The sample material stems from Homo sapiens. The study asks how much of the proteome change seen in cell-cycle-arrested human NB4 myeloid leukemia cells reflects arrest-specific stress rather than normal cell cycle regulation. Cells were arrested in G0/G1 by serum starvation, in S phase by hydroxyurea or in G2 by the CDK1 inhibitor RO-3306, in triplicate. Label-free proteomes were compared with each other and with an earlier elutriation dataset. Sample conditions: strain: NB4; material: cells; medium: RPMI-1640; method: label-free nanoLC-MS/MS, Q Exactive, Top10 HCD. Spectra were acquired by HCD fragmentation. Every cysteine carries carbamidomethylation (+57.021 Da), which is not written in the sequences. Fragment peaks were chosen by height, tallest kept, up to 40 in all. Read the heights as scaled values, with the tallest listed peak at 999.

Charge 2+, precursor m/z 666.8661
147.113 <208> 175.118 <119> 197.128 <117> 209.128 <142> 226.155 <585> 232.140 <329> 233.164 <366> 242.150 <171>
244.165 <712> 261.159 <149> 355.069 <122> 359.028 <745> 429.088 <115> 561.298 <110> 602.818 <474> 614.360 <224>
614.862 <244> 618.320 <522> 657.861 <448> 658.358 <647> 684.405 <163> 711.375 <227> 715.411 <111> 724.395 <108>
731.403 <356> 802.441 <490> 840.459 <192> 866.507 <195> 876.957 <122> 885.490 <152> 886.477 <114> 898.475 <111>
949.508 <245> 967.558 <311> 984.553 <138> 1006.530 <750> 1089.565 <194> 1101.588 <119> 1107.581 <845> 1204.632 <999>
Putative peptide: KPTGFALGSIEGR (prob. 0.99)
Modifications: none
Chemical formula: C59H97N17O18
Error: -1.6 ppm
From protein: mRNA export factor RAE1 (RAE1, P78406)
Location: 227-239
Peak annotations: {"175.118": "y1+", "209.128": "b2-NH3+", "226.155": "b2+", "232.140": "y2+", "242.150": "ALG internal", "561.298": "y5+", "602.818": "y12++", "618.320": "y6+", "657.861": "prec-H2O++", "658.358": "prec-NH3++", "715.411": "b7+", "731.403": "y7+", "802.441": "y8+", "949.508": "y9+", "1006.530": "y10+", "1089.565": "y11-H2O+", "1101.588": "b11+", "1107.581": "y11+", "1204.632": "y12+"}